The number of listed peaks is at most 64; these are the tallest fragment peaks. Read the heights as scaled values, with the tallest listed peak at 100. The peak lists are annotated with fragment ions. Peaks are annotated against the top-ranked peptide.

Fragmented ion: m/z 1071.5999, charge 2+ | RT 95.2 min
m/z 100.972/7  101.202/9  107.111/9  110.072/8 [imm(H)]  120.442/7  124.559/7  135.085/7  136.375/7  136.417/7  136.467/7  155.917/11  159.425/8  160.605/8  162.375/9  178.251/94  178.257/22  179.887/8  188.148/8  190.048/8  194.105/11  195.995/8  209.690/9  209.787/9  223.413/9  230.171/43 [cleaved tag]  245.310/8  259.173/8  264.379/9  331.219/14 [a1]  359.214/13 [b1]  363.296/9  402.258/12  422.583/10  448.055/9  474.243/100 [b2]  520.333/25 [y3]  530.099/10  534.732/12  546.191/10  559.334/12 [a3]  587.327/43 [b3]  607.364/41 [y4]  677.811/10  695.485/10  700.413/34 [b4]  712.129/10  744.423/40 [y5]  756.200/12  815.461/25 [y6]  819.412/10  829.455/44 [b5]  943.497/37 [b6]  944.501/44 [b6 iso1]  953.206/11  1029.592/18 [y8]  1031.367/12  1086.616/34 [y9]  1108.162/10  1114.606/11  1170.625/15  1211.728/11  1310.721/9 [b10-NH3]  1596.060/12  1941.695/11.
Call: [TMT6plex]-EDLIENIGTIAHSGSK[TMT6plex]
ID confidence: 0.99
PTMs: a TMT 6/10/11-plex tag on the N-terminus and a TMT 6/10/11-plex tag on K16
Chemical formula: C87[13C]8H158N22[15N]2O31
Calculated mass: 2141.1734 Da
Share of listed intensity explained: 52%
Bonds covered: 12 of 15
Source protein: Chaperone protein HtpG (htpG, Q24VT7)
Location: 88-103
Organism: Desulfitobacterium hafniense

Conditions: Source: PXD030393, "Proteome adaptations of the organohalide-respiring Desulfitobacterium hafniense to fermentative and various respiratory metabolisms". Sample source (organism): Desulfitobacterium hafniense DCB-2. Sample details: strain: DCB-2; material: cells; extract: OFF-Gel peptide fraction; fraction: 03. The digest was prepared with trypsin. Mass spectrometer: Orbitrap Fusion Lumos. Fragmentation method: HCD.